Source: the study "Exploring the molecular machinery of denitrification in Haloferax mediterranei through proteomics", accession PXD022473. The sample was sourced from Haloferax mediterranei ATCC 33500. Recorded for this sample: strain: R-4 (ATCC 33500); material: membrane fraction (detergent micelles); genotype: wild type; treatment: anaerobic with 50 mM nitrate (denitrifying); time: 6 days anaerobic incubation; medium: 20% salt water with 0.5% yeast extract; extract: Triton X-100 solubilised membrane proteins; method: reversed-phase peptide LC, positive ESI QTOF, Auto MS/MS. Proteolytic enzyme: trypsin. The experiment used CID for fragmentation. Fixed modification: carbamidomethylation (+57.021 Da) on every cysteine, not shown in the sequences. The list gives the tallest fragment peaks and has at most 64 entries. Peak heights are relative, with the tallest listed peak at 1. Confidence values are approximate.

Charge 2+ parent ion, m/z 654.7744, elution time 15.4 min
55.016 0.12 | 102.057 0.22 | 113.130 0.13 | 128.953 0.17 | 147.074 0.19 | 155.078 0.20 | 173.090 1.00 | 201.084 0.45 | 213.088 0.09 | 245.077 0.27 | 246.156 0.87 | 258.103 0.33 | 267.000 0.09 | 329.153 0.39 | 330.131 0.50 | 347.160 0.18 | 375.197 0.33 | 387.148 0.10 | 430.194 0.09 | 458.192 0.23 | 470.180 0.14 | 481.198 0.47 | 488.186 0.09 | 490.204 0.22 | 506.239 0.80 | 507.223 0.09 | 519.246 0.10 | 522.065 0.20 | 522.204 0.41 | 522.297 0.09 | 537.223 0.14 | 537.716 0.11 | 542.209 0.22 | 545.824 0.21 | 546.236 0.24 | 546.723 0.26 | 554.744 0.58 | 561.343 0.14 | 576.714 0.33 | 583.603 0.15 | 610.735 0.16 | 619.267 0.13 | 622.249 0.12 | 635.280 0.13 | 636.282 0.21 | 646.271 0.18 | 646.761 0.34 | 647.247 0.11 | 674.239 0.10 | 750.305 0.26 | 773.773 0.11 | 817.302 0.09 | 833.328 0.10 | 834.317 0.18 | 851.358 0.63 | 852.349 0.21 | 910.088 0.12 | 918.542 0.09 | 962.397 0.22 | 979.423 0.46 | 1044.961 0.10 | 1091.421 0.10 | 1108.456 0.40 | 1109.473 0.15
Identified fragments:
  246.156 y2 +AR
  375.197 y3 +E
  506.239 y4 +M
  635.280 y5 +E
  750.305 y6 +D
  851.358 y7 +T
  979.423 y8 +Q
  490.204 y8²⁺
  1108.456 y9 +E
  201.084 b2 +AE
  330.131 b3 +E
  458.192 b4 +Q
  834.317 y7-NH3
  962.397 y8-NH3
  481.198 y8-H2O²⁺
  1091.421 y9-NH3
  610.735 y10-NH3²⁺
  542.209 b5-NH3
  173.090 a2
  430.194 a4
  646.271 prec-NH3²⁺
  245.077 internal DE
  387.148 internal EEQ
Possible peptides:
  AEEQTDEMEAR: 99%
PTMs: none
Formula: C50H81N15O24S
Monoisotopic mass: 1307.5300 Da
Cleavages seen: 8 of 10
From protein: Phage-shock protein (pspA, I3R7X6)
Location: 173-183
Precursor neutral mass: 1307.534 Da
Residues whose order the peaks leave open: A1-E2, A10-R11